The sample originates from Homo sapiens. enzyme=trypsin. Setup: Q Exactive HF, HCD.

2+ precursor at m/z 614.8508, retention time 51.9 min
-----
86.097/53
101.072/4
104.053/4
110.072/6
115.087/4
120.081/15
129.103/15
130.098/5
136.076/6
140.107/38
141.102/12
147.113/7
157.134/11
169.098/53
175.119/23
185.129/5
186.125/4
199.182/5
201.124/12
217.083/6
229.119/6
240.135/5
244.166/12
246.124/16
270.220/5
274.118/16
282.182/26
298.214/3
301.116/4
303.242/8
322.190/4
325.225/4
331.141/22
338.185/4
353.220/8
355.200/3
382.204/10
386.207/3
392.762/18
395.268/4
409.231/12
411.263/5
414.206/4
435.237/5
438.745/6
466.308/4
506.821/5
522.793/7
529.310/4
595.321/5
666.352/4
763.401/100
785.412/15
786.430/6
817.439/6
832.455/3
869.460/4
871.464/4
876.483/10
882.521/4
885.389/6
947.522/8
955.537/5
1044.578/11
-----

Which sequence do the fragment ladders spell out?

Precursor record: m/z 614.8508 | charge 2+ | neutral mass 1227.687 Da.

The y ladder begins at 19.018 (water plus a proton) and is read from the C-terminus:
y1 175.119: +156.101 = R
y3 409.231: +234.112 = a gap (could be A + Y, or F + S, or H + P, in either order)
y4 595.321: +186.090 = W
y5 666.352: +71.031 = A
y6 763.401: +97.049 = P
y7 876.483: +113.082 = L/I
y8 947.522: +71.039 = A
y9 1044.578: +97.056 = P
From the end of the y ladder to the whole peptide (MH+): 184.12 = a gap (could be A + L/I, in either order)

b ladder, read from the N-terminal end, beginning with a proton (1.007):
b2 185.129: +184.122 = a gap (could be A + L/I, in either order)
b3 282.182: +97.053 = P
b4 353.220: +71.038 = A
b5 466.308: +113.088 = L/I

Putting the steps together: (184.122 Da)PALPAW(234.112 Da)R. This is not a full sequence. L stands for leucine or isoleucine, which have the same mass.

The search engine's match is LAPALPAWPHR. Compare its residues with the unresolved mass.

The gap of 184.122 is LA, calculated 184.121.
The gap of 234.112 is PH, calculated 234.112.
Peptide mass: 1227.688 Da (calculated).

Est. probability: 99%
Fragment annotation: 175.12 = y1, 409.23 = y3, 595.32 = y4, 666.35 = y5, 763.40 = y6, 382.20 = y6²⁺, 876.48 = y7, 438.75 = y7²⁺, 947.52 = y8, 1044.58 = y9, 522.79 = y9²⁺, 185.13 = b2, 282.18 = b3, 353.22 = b4, 466.31 = b5, 157.13 = a2, 325.23 = a4, 141.10 = internal AP-CO, 169.10 = internal AP, 240.14 = internal APA, 86.10 = immonium L/I, 110.07 = immonium H